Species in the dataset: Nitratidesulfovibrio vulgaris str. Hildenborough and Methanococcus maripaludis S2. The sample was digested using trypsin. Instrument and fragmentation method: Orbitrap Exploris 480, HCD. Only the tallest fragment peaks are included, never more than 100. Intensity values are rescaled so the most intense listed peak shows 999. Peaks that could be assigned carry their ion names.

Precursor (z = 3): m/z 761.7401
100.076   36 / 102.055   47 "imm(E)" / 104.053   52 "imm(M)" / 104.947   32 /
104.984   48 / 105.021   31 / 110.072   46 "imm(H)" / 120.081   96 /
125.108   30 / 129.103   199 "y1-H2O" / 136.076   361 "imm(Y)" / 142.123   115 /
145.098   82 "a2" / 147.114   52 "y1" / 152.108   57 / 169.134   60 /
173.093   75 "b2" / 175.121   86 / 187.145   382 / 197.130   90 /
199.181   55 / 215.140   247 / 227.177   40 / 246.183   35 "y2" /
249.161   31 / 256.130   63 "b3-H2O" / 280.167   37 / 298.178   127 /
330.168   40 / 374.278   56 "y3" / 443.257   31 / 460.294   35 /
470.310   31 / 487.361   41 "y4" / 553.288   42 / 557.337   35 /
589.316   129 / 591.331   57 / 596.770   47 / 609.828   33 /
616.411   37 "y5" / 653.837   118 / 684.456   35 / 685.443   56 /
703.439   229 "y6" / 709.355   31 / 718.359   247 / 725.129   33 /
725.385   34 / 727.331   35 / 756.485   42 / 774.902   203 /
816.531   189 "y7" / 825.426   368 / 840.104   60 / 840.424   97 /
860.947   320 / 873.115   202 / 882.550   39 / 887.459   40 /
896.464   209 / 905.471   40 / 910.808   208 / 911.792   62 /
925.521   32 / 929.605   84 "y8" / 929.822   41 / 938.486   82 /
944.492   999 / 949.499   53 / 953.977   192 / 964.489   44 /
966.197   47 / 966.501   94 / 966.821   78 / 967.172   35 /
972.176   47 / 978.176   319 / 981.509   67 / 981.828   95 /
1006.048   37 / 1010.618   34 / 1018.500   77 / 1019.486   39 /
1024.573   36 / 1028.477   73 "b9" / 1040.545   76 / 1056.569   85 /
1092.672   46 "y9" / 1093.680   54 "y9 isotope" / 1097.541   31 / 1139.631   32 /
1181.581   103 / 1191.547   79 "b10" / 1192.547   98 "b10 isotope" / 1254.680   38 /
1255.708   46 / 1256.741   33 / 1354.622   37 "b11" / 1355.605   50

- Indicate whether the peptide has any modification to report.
  Yes, it bears oxidation on M6.

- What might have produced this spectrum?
  ATTLDM(+15.99)HELYYLLSEIKVK
Conf.: 99%
Alternatives: n/a

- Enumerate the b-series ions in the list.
  b2, b9, b10 and b11.

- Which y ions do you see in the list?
  y1, y2, y3, y4, y5, y6, y7, y8 and y9.

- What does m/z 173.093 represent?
  The signal at m/z 173.093 corresponds to b2, namely the first 2 residues (AT), charge 1+.